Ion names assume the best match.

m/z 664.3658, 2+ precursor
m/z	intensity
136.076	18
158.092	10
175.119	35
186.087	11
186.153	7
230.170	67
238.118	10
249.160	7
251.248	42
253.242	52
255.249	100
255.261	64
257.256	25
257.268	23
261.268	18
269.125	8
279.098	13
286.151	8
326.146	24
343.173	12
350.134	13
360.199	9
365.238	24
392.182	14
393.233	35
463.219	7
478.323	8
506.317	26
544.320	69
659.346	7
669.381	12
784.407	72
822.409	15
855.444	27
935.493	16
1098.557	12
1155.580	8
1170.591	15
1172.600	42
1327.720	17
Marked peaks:
175.119	y1
360.199	y3
544.320	y5
659.346	y6
822.409	y7
935.493	y8
393.233	b1
506.317	b2
669.381	b3
784.407	b4
855.444	b5
158.092	y1-NH3
286.151	y2-NH3
343.173	y3-NH3
365.238	a1
478.323	a2
1327.720	precursor
186.087	int. GQ
279.098	int. YD
350.134	int. YDA
392.182	int. IYD
463.219	int. IYDA
136.076	immonium Y
230.170	cleaved tag
Leading candidate: (tmt)-YIYDALGQR
Match confidence: 99%
Modifications: a TMT 6/10/11-plex tag on the N-terminus | Chemical formula: C58[13C]4H95N14[15N]O17 | Monoisotopic mass: 1326.7135 Da | Observed mass: 1326.717 Da

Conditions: Derived from Cyprinodon variegatus. Recorded for this sample: run type: fraction series; material: liver; sex: male; TMT mix: 5 ethinyl estradiol 100 ng/L pools and 5 solvent control (DMSO) pools; time: 7 days exposure. Digestion was done with trypsin. Analysis was carried out on LTQ Orbitrap Elite.